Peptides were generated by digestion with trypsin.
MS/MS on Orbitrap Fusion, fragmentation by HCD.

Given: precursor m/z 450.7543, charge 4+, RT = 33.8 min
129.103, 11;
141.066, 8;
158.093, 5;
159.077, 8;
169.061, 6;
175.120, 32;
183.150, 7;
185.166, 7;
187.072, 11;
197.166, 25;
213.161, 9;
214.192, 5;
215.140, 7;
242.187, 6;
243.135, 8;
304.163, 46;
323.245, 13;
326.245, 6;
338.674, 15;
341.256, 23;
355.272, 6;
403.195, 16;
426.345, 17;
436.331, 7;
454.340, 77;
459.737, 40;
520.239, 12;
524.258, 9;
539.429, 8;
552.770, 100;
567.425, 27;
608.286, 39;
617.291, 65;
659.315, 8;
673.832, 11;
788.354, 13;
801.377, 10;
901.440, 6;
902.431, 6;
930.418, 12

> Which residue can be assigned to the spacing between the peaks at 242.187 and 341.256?
Here the gap is 99.069, a match for valine (V) with its residue mass of 99.068.

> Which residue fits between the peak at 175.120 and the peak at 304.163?
Measured gap 129.043 versus residue mass 129.043: a match to glutamate (E).

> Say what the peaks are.
y9++	552.770
b4	454.340
y10++	617.291
y2	304.163
y7++	459.737
y10-H2O++	608.286
y1	175.120
b5	567.425
b3	341.256
a4	426.345
y6++	403.195
y5++	338.674
b3-H2O	323.245
y6-NH3	788.354
y4	520.239
y11++	673.832
int EG	187.072
int LV	213.161
y8++	524.258
a5	539.429
y5-NH3	659.315
int EG-CO	159.077
int LE	243.135
b4-H2O	436.331
int LE-CO	215.140
int LV-CO	185.166
b2	242.187
int LVI	326.245
int EG-H2O	169.061
y7-NH3	901.440
a2	214.192
y1-NH3	158.093

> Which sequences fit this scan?
KLVILEGELERSEER [99%]

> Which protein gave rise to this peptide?
Tropomyosin beta chain (TPM2, P07951), residues 168 to 182.